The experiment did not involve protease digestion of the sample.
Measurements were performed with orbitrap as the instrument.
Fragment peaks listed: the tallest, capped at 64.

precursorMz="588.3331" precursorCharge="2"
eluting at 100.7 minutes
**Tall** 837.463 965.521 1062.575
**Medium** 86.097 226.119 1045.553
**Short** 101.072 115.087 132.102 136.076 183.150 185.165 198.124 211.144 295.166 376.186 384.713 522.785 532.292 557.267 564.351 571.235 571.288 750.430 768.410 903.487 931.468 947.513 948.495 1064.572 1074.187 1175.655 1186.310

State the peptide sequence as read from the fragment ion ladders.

Neutral precursor mass: 1174.652 Da, from m/z 588.3331 at charge 2+.

y ladder, read from the C-terminal end, beginning with water plus a proton (19.018):
y1 132.102: +113.084 = L/I
y2 295.166: +163.064 = Y
y4 564.351: +269.185 = tentatively L/I + R, order unknown
y5 750.430: +186.079 = W
y6 837.463: +87.033 = S
y7 965.521: +128.058 = Q
y8 1062.575: +97.054 = P
Last y -> MH+ (whole peptide): 113.08 = L/I

b ions, from the N-terminus, starting at a proton (1.007):
b2 211.144: +210.137 = tentatively L/I + P, order unknown
b ion 768.410: +557.266 = an unresolved gap
From the end of the b ladder to the whole peptide (MH+, less water): 389.24 = an unresolved gap

b 768.410 plus y 564.351 differs from the neutral mass plus two protons by 156.09 = R
b 768.410 plus y 295.166 differs from the neutral mass plus two protons by 113.09 = L/I

For the matched peptide, IPQSWRLYL, the calculated mass is 1174.650 Da. Note that the steps do not separate L from I.

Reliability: 0.99
Matched peaks: y1 at 132.102 | y2 at 295.166 | y4 at 564.351 | y5 at 750.430 | y6 at 837.463 | y7 at 965.521 | y8 at 1062.575 | b2 at 211.144 | b6 at 768.410 | b6^2 at 384.713 | b8^2 at 522.785 | y7-18 at 947.513 | y7-17 at 948.495 | y8-17 at 1045.553 | a2 at 183.150 | precursor at 1175.655 | internal PQ-28 at 198.124 | internal PQ at 226.119 | imm. L/I at 86.097 | imm. Q at 101.072 | imm. Y at 136.076